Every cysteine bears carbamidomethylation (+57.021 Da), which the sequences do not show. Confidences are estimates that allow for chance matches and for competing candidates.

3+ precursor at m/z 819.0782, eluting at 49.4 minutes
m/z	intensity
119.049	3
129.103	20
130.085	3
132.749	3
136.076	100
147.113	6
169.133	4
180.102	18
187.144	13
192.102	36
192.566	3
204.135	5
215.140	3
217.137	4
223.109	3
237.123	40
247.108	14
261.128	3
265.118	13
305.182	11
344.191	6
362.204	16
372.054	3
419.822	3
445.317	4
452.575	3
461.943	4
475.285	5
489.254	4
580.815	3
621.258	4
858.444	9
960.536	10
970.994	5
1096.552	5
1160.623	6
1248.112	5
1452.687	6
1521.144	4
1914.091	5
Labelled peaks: {"129.10": "y1-H2O", "130.09": "y1-NH3", "136.08": "imm. Y", "147.11": "y1", "187.14": "int TL-CO", "204.14": "y2", "215.14": "int TL", "237.12": "a2", "247.11": "b2-H2O", "265.12": "b2", "305.18": "y3", "344.19": "y4-H2O", "362.20": "y4", "475.29": "y5"}
Candidate: YTYSSLNRPQTLYEYTIGTGK
Certainty: 90%
Could also be: none
PTMs: none; Calculated monoisotopic mass: 2454.2067 Da; Error: +2.5 ppm; Backbone bonds with an ion: 6 of 20; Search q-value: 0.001; Order taken from the database: Y1-T2, Y3-T16

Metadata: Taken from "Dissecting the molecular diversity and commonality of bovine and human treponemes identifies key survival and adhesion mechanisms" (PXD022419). Sample conditions: organism: Treponema pedis; material: cell pellet. Digestion protease: trypsin. Instrument of acquisition: Q Exactive.